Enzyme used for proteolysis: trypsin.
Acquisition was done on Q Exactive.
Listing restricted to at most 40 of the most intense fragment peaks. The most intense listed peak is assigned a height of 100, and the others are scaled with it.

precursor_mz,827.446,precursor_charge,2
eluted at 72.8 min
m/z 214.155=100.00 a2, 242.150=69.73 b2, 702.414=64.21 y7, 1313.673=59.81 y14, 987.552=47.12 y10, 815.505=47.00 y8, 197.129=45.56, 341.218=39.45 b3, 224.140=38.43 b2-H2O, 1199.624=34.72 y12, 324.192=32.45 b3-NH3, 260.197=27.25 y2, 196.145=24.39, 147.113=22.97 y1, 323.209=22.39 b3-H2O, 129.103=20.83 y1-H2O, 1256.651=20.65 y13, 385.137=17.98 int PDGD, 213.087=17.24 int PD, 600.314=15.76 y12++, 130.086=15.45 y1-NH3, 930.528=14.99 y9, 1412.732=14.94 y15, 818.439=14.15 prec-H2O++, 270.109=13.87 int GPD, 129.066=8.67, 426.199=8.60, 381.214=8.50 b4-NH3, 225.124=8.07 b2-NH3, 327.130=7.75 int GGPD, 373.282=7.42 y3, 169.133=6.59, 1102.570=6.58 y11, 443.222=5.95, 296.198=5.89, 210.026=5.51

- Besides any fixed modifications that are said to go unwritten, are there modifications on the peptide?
  No modifications to list.

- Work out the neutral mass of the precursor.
  1652.877 Da = 2 × (m/z − 1.00728).

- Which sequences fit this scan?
  QLVGGPDGDLGSNALLK
Estimated confidence: firm
Lower-ranked matches: none found

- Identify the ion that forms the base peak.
  Ion: a2. m/z: 214.155. Corresponds to the first 2 residues (QL), charge 1+, minus CO.